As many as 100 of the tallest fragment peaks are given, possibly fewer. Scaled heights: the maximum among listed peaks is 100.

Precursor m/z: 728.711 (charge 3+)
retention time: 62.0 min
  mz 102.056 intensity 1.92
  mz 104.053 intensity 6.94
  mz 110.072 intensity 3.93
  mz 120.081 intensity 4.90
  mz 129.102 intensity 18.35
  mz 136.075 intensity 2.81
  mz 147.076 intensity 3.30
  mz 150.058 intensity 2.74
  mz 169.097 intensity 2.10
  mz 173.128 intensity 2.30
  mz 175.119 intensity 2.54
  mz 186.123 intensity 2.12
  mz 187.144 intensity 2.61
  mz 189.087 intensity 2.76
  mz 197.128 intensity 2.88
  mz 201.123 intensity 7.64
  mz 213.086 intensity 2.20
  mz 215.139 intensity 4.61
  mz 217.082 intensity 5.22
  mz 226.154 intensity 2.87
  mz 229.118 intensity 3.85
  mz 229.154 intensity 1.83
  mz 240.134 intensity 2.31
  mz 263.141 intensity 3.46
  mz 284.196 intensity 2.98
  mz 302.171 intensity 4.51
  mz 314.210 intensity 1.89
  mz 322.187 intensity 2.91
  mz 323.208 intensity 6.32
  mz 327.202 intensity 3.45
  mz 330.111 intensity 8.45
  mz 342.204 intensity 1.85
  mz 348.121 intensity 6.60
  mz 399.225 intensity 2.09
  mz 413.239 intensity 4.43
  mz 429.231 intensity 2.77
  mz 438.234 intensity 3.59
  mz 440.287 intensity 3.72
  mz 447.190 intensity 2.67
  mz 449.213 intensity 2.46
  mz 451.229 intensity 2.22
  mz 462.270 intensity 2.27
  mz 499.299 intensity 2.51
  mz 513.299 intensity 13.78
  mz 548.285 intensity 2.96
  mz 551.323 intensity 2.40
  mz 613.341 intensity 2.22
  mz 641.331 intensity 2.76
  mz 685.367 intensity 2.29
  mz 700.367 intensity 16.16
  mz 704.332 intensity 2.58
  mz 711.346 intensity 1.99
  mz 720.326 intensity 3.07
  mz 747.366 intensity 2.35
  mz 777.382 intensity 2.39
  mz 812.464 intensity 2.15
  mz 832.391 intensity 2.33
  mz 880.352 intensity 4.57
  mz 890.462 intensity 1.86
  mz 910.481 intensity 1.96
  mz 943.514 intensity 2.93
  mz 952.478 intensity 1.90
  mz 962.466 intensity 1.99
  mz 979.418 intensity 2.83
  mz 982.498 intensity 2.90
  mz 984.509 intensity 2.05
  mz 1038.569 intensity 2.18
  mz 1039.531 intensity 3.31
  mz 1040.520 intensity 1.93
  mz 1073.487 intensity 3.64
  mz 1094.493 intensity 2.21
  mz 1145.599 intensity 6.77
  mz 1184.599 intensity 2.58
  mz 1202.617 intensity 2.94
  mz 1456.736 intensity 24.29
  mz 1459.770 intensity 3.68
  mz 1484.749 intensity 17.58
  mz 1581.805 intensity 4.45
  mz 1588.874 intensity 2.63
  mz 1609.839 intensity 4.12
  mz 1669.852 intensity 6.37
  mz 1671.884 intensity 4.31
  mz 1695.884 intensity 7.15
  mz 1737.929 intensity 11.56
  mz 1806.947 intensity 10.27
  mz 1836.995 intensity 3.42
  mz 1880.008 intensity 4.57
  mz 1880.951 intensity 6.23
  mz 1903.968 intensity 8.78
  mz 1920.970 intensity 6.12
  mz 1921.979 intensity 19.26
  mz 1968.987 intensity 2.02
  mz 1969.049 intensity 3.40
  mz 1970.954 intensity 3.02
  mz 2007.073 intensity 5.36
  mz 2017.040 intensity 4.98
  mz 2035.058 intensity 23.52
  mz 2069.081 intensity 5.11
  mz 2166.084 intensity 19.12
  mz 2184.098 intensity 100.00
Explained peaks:
- parent, 2184.10
- b20, 2035.06
- b19, 1921.98
- b15, 1484.75
- y6, 700.37
- y17, 1737.93
- b18, 1806.95
- b19-H2O, 1903.97
- b3-H2O, 330.11
- immonium M, 104.05
- b10, 1145.60
- b3, 348.12
- int PPK, 323.21
- a20, 2007.07
- b2, 217.08
- y20, 2069.08
- b20-H2O, 2017.04
- b16, 1581.81
- y16, 1609.84
- int PPKD, 438.23
- y2, 263.14
- y18, 1837.00
- y11, 1039.53
- b11, 1202.62
- y10, 982.50
- b12-H2O^2+, 641.33
- a2, 189.09
- y1, 150.06
- b4, 447.19
- b6, 704.33
- b11-H2O, 1184.60
- b7, 832.39
- y18-NH3^2+, 910.48
- immonium E, 102.06
- b19-H2O^2+, 952.48
Assignment: DTMVKEQKGKGPGGAPPKDLM
Chance of being right: 0.99
PTMs: none; Calculated mass: 2183.1079 Da; Backbone bonds with an ion: 14 of 20; Protein's organism: Mus musculus; Observed mass: 2183.111 Da; Order taken from the database: K8-K10, P12-A15, P17-K18

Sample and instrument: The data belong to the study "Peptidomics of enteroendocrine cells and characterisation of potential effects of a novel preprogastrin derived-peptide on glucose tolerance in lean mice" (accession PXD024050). In terms of species, the sample is from Mus musculus. A protease was not used on the sample before the peptides were measured. Spectra from Q Exactive.